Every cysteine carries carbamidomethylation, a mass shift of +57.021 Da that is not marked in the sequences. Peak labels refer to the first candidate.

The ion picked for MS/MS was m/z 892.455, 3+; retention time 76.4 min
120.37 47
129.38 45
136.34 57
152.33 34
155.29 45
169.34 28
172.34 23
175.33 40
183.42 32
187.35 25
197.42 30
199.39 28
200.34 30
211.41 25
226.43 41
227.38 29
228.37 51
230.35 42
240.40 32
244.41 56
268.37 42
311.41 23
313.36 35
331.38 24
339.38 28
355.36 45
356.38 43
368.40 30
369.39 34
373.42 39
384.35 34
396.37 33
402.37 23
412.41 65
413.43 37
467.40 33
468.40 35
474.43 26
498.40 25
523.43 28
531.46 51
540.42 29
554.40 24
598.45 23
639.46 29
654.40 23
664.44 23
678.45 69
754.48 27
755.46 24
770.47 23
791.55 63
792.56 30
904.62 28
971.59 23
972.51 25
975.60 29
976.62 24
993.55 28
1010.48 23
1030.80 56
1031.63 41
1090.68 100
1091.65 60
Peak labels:
175.33: y1 +R
373.42: y3 +PT
187.35: y3^2
474.43: y4 +T
531.46: y5 +G
678.45: y6 +F
791.55: y7 +I
904.62: y8 +I
975.60: y9 +A
1090.68: y10 +D
230.35: b2 +TQ
331.38: b3 +T
402.37: b4 +A
598.45: b6 +PV
770.47: b8 +AT
120.37: Imm-F
136.34: Imm-Y
792.56: y7 iso1
1091.65: y10 iso1
Proposed sequence: TQTAPVATPQELANYDAIIFGTPTR
Confidence: strong
Modified residues: none
Elemental formula: C119H187N31O39
Intensity explained: 35%
Backbone bonds with an ion: 14 of 24
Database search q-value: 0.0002
Residues the ladder does not order: T1-Q2, P5-V6, A7-T8, P9-Y15, P23-T24

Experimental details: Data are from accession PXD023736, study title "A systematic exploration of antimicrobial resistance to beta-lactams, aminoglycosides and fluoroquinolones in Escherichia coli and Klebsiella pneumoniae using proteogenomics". Sample: Escherichia coli. Recorded for this sample: material: cell pellet; medium: Mueller-Hinton II broth; time: overnight culture. Digestion of the proteins employed trypsin. Acquisition details: instrument Orbitrap Fusion Lumos, fragmentation HCD. Low-resolution MS/MS; allow 0.5 m/z on fragment masses.